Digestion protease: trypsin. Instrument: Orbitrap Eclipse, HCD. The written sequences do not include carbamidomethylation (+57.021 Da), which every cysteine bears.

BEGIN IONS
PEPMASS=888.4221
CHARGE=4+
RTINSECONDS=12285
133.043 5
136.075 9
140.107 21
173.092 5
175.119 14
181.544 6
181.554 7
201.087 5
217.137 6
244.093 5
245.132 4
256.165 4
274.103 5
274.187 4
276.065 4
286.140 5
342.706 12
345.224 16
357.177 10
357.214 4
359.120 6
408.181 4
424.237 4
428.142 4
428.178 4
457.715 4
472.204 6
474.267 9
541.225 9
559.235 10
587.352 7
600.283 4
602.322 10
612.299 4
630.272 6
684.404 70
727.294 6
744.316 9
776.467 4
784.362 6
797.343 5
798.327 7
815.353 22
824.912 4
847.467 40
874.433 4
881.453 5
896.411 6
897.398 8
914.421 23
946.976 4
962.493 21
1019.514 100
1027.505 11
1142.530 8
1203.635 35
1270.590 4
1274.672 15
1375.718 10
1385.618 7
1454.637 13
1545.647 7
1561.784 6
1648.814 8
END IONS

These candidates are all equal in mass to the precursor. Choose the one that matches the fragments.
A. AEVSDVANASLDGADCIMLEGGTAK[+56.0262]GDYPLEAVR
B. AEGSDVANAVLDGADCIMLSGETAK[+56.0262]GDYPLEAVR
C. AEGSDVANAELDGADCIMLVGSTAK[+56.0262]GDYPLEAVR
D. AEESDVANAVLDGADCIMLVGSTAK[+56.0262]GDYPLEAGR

Selected: B, AEGSDVANAVLDGADCIMLSGETAK[+56.0262]GDYPLEAVR. Matched b and y fragment ions: 16 for A, 31 for B, 20 for C and 2 for D.

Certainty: 90%
Interpreted peaks: Imm-C(cam) = 133.043 | Imm-Y = 136.075 | a2 = 173.092 | y1 = 175.119 | b2 = 201.087 | int. IM-CO = 217.137 | int. DGA = 244.093 | int. IM = 245.132 | int. AK[+56.0262] = 256.165 | int. EGS = 274.103 | y2 = 274.187 | int. DC = 276.065 | int. DVA = 286.140 | y6²⁺ = 342.706 | y3 = 345.224 | int. K[+56.0262]GD = 357.177 | int. TAK[+56.0262] = 357.214 | int. DGAD = 359.120 | y7²⁺ = 424.237 | y4 = 474.267 | b6-H2O = 541.225 | b6 = 559.235 | y5 = 587.352 | y10²⁺ = 602.322 | b7 = 630.272 | y6 = 684.404 | b8-NH3 = 727.294 | b8 = 744.316 | b9-H2O = 797.343 | b9-NH3 = 798.327 | b9 = 815.353 | y15²⁺ = 824.912 | y7 = 847.467 | y16²⁺ = 881.453 | b10-H2O = 896.411 | b10-NH3 = 897.398 | b10 = 914.421 | y17²⁺ = 946.976 | y8 = 962.493 | y9 = 1019.514 | b11 = 1027.505 | b12 = 1142.530 | y10 = 1203.635 | b14 = 1270.590 | y11 = 1274.672 | y12 = 1375.718 | b15 = 1385.618 | b16 = 1545.647 | y14 = 1561.784 | y15 = 1648.814